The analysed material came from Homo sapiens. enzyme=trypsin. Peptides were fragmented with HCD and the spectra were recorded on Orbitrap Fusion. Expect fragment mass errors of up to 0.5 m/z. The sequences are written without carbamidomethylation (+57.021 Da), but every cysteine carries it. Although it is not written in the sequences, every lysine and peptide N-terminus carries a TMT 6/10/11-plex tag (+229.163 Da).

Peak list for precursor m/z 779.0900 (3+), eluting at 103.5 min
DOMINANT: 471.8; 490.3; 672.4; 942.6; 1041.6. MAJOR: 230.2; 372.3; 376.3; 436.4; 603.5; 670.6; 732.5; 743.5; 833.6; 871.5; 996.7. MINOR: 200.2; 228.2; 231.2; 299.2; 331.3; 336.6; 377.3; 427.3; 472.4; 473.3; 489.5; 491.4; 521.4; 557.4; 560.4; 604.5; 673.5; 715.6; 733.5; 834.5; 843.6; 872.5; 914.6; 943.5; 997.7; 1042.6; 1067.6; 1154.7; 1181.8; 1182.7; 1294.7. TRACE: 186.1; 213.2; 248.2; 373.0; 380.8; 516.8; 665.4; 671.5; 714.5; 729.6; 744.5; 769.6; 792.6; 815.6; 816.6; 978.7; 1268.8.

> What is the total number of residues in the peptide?
The peptide has 17 residues.

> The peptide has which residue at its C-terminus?
That is lysine (K).

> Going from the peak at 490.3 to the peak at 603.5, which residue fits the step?
That is a gap of 113.2, so it matches leucine or isoleucine (L/I) (residue mass 113.1).

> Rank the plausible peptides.
TPEDAQAVINAYTEINK [0.99]

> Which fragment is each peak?
ion	m/z
b(1)	331.3
b(5)^2	372.3
y(1)	376.3
y(1) isotope	377.3
b(6)^2	436.4
b(7)^2	471.8
y(2)-H2O	472.4
y(2)	490.3
y(2) isotope	491.4
b(8)^2	521.4
b(3)	557.4
y(3)	603.5
y(3) isotope	604.5
b(11)^2	670.6
b(4)	672.4
b(4) isotope	673.5
y(4)-H2O	714.5
y(4)	732.5
y(4) isotope	733.5
b(5)	743.5
b(5) isotope	744.5
y(5)-H2O	815.6
y(5)	833.6
y(5) isotope	834.5
b(6)	871.5
b(6) isotope	872.5
a(7) or b(15)-H2O^2	914.6
b(7)	942.6
b(7) isotope	943.5
y(6)-H2O	978.7
y(6)	996.7
y(6) isotope	997.7
b(8)	1041.6
b(8) isotope	1042.6
y(7)	1067.6
b(9)	1154.7
y(8)	1181.8
y(8) isotope	1182.7
b(10)	1268.8
y(9)	1294.7

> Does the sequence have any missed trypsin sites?
The peptide contains none.

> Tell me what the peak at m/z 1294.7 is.
The peak at m/z 1294.7 is assigned to y(9), which represents the last 9 residues (INAYTEINK), charge 1+.